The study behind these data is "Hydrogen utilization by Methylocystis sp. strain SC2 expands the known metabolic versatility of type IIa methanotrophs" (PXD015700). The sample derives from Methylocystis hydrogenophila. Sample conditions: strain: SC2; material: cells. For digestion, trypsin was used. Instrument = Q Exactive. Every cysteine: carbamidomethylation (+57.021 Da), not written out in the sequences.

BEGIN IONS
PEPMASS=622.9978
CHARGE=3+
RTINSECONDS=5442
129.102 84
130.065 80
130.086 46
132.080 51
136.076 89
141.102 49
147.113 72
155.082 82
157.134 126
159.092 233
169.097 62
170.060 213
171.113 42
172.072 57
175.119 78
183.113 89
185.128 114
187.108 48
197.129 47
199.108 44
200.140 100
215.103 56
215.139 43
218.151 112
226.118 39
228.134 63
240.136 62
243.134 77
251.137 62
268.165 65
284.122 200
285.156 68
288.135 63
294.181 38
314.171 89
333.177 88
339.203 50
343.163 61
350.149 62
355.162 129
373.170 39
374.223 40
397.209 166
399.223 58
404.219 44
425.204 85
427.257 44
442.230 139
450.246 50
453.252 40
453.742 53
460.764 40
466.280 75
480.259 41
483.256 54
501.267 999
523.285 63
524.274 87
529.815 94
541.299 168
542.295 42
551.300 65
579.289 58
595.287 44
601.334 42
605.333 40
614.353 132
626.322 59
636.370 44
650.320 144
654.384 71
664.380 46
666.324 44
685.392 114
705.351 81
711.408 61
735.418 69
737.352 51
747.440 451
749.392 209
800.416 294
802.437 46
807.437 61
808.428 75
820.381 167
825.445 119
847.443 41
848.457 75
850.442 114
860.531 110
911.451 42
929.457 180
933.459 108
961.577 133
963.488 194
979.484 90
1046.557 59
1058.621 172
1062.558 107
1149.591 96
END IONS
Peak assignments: y1-H2O at 129.102 | y1-NH3 at 130.086 | y1 at 147.113 | a2 at 200.140 | y2 at 218.151 | b2 at 228.134 | y5²⁺ at 251.137 | internal PAD at 284.122 | internal LGN at 285.156 | internal VDV at 314.171 | y3 at 333.177 | b3 at 343.163 | internal PADA at 355.162 | internal DAIP at 397.209 | y4 at 404.219 | b4-NH3 at 425.204 | internal DVVL at 427.257 | b4 at 442.230 | y5-H2O at 483.256 | y5 at 501.267 | b5-H2O at 523.285 | b5-NH3 at 524.274 | b5 at 541.299 | y6 at 614.353 | b6-H2O at 636.370 | b6 at 654.384 | y7 at 685.392 | b7 at 711.408 | y8 at 800.416 | b8-H2O at 807.437 | b8-NH3 at 808.428 | b8 at 825.445 | y9-H2O at 911.451 | y9 at 929.457
Best match: QVDVVLGNLEDAIPADAK (confidence 0.99)
Mods: none
Calculated mass: 1865.9735 Da
Precursor mass error: -1.0 ppm
Matched intensity: 43%
Bonds covered: 16 of 17
Order taken from the database: Q1-V2